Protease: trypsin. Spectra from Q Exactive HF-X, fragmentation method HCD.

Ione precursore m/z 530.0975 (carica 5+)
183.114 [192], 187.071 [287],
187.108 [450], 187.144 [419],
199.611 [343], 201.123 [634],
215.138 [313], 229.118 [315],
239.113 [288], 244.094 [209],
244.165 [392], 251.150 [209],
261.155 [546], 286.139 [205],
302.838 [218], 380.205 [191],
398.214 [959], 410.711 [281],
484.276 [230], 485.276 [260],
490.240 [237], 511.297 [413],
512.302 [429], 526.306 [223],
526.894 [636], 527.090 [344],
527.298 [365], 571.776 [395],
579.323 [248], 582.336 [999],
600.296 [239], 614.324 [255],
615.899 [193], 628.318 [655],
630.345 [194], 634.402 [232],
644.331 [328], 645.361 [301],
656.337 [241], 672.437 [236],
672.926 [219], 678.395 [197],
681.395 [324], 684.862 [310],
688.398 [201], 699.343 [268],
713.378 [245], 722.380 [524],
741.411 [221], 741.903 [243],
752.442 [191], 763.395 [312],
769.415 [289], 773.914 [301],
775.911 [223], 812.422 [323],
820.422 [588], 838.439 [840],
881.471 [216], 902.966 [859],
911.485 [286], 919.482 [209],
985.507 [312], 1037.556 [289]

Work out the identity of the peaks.
- y3, 261.16
- y4, 398.21
- y4²⁺, 199.61
- y5, 511.30
- y6, 582.34
- y7, 681.40
- y8, 752.44
- y9, 881.47
- y11, 1037.56
- y18³⁺, 645.36
- b6, 600.30
- b7, 713.38
- b9²⁺, 490.24
- b10²⁺, 571.78
- b11²⁺, 628.32
- b12²⁺, 684.86
- b13²⁺, 741.41
- y2-NH3, 187.11
- y4-H2O, 380.21
- b2-NH3, 183.11
- internal-ADV, 286.14

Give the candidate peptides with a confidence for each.
- KADVDAIHEYLLLKGVEAVAIHGGK [0.99]